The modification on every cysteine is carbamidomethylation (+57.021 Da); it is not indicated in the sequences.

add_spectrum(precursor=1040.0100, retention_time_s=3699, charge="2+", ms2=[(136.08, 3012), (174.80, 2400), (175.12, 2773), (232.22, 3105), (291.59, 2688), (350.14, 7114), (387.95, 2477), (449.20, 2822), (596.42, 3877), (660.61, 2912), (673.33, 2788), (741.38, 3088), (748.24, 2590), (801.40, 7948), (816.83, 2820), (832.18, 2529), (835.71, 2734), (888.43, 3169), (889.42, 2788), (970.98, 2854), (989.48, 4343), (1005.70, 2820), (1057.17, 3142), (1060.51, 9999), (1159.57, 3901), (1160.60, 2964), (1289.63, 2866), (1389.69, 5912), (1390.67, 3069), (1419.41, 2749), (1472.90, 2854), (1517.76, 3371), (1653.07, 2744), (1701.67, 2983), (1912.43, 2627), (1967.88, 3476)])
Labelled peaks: 175.12 y(1) +R | 801.40 y(7) | 888.43 y(8) +S | 989.48 y(9) +T | 1060.51 y(10) +A | 1159.57 y(11) +V | 1389.69 y(13) +TE | 350.14 b(3) +EGY | 449.20 b(4) +V | 136.08 Imm-Y
Proposed peptide: EGYVLQTEVATSPSGAWQR
How sure: confident, 99%
Mods: none
Elemental formula: C91H139N25O31
Calculated mass: 2078.0069 Da
Precursor error: -0.7 ppm
Matched intensity: 40%
Backbone bonds with an ion: 9 of 18
Precursor neutral mass: 2078.005 Da

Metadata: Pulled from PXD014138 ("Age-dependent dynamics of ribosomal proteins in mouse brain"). Origin (species): Mus musculus. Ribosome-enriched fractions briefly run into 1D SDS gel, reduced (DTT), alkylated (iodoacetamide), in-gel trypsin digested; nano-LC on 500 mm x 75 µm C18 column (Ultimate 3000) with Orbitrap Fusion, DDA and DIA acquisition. Sample conditions: strain: CD-1 IGS. The sample was digested using trypsin. The instrument used was Orbitrap Fusion.